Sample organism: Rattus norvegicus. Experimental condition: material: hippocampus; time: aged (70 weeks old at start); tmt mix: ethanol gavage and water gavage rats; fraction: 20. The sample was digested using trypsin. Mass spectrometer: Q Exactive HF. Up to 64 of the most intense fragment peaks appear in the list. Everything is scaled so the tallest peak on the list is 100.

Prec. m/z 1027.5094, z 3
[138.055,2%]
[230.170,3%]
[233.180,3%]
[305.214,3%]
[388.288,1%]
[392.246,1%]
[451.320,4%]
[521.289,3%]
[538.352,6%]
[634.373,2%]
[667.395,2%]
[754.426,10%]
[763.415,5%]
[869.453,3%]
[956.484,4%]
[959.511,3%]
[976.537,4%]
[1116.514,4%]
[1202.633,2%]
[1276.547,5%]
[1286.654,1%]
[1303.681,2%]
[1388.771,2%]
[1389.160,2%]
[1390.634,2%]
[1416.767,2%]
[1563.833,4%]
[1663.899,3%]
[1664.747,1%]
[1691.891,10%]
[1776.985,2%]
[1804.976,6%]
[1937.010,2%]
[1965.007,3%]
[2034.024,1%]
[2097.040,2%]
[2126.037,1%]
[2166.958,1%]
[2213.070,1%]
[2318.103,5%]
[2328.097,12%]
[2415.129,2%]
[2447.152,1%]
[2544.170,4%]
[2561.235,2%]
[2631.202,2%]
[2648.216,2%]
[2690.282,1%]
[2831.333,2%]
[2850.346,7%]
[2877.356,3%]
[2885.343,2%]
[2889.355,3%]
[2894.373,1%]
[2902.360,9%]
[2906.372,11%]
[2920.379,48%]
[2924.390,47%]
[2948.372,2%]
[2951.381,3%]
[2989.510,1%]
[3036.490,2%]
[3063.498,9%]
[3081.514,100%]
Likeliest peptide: [TMTpro]-SEIEGRPETIFQLC[Carbamidomethyl]C[Carbamidomethyl]SDSESK[TMTpro]
Chance of being right: 0.99
Other contenders: -
Mods: a TMTpro tag on the N-terminus, carbamidomethylation on C14, carbamidomethylation on C15 and a TMTpro tag on K21
Calculated monoisotopic mass: 3079.5087 Da
Mass error: -0.8 ppm
Bond coverage: 18 of 20
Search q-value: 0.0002
From protein: TIAM Rac1 associated GEF 2 (Tiam2, D3ZMS5)
Protein positions: 1442-1462
Organism: Rattus norvegicus
Stretches of unproven order: G5-R6, P7-E8
Interpreted peaks:
- intact tag, 305.214
- b1, 392.246
- y1, 451.320
- b2, 521.289
- y2, 538.352
- b3, 634.373
- y3, 667.395
- y4, 754.426
- b4, 763.415
- y5, 869.453
- y6, 956.484
- b6-NH3, 959.511
- b6, 976.537
- y7, 1116.514
- b8, 1202.633
- y8, 1276.547
- b9-NH3, 1286.654
- b9, 1303.681
- a10, 1388.771
- b10, 1416.767
- b11, 1563.833
- a12, 1663.899
- y11, 1664.747
- b12, 1691.891
- a13, 1776.985
- b13, 1804.976
- a14, 1937.010
- b14, 1965.007
- y17, 2318.103
- y18, 2447.152